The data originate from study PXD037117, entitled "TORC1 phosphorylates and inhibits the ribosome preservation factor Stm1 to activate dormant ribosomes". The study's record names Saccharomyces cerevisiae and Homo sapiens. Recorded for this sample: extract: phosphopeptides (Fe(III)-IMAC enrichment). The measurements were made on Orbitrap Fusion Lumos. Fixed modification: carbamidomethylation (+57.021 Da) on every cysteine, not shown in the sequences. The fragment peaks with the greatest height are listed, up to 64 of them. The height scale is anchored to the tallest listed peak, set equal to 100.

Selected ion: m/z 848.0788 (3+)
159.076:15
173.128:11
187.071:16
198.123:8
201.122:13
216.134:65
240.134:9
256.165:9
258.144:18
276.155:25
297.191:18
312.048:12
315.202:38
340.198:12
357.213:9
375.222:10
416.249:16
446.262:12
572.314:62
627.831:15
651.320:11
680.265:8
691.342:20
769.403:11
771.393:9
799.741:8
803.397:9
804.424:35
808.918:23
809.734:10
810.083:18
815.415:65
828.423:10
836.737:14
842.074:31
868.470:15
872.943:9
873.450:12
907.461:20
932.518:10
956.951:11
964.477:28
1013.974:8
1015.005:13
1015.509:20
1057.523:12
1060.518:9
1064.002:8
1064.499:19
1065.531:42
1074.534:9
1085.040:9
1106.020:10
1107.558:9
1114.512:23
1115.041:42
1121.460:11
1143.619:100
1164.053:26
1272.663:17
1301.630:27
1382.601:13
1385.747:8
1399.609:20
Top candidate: SKVTTNS(ph)QGSSLEPNKLNMAVEK - 0.85 or SKVTTNSQGS(ph)SLEPNKLNMAVEK - 0.05
Too few site-determining ions to place the modification firmly.
Calculated monoisotopic mass: 2541.2146 Da | Share of listed intensity explained: 77%
Peak assignments (best match): 173.128 internal-VT-CO, 198.123 b2-H2O, 201.122 internal-VT, 216.134 b2, 258.144 y2-H2O, 276.155 y2, 297.191 b3-H2O, 315.202 b3, 340.198 internal-PNK, 357.213 y3-H2O, 375.222 y3, 416.249 b4, 446.262 y4, 572.314 y10++, 627.831 y11-H2O++, 651.320 b13-H3PO4++, 691.342 y6, 771.393 y14-H2O++, 804.424 y7, 808.918 y15++, 815.415 precursor-H3PO4+++, 828.423 b8-H3PO4, 842.074 precursor-H2O+++, 872.943 y16++, 873.450 y16++ iso1, 907.461 y17-H3PO4++, 932.518 y8, 964.477 y18-H3PO4++, 1015.005 y19-H3PO4++, 1015.509 y19-H3PO4++ iso1, 1064.002 y19++, 1064.499 y19++ iso1, 1065.531 y20-H3PO4++, 1085.040 b21-H3PO4++, 1114.512 y20++, 1143.619 y10, 1164.053 y21++, 1272.663 y11, 1301.630 b13-H3PO4, 1385.747 y12, 1399.609 b13